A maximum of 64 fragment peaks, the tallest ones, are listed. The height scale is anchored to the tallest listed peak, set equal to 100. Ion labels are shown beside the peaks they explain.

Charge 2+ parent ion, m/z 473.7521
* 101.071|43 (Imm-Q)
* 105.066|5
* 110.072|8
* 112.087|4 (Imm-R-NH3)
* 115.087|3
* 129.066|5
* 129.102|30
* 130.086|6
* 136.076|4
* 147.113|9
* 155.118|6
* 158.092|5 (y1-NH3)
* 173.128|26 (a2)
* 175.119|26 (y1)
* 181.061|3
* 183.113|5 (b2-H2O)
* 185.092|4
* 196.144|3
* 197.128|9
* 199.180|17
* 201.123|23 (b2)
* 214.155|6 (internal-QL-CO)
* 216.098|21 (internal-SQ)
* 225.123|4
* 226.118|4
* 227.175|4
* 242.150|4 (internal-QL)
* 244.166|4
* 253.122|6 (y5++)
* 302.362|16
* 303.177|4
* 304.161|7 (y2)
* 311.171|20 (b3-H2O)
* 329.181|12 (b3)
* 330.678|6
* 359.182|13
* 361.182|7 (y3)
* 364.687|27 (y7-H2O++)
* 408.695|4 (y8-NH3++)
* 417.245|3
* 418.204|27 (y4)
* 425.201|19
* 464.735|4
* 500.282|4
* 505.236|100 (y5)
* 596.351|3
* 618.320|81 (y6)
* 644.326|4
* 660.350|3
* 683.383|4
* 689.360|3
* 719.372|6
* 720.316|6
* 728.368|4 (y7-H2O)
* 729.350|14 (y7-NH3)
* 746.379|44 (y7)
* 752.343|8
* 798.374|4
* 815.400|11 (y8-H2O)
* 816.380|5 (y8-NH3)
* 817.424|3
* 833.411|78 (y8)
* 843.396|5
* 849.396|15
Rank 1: ISQLSGGER [99%]
Modified residues: none; Molecular formula: C38H67N13O15; Calculated monoisotopic mass: 945.4880 Da; Precursor mass error: +1.8 ppm; Share of listed intensity explained: 70%; Bond coverage: 8 of 8; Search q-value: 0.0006; From protein: Energy-dependent translational throttle protein EttA (ettA, A0A378K2R6); Residues: 444-452; Taxon: Legionella pneumophila; Neutral mass: 945.490 Da; Order not shown by the fragments: none

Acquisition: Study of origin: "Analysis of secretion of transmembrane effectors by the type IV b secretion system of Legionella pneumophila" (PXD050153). The sample originates from Legionella pneumophila. Peptides were generated by digestion with trypsin. Fragmentation by HCD; spectra measured on Q Exactive.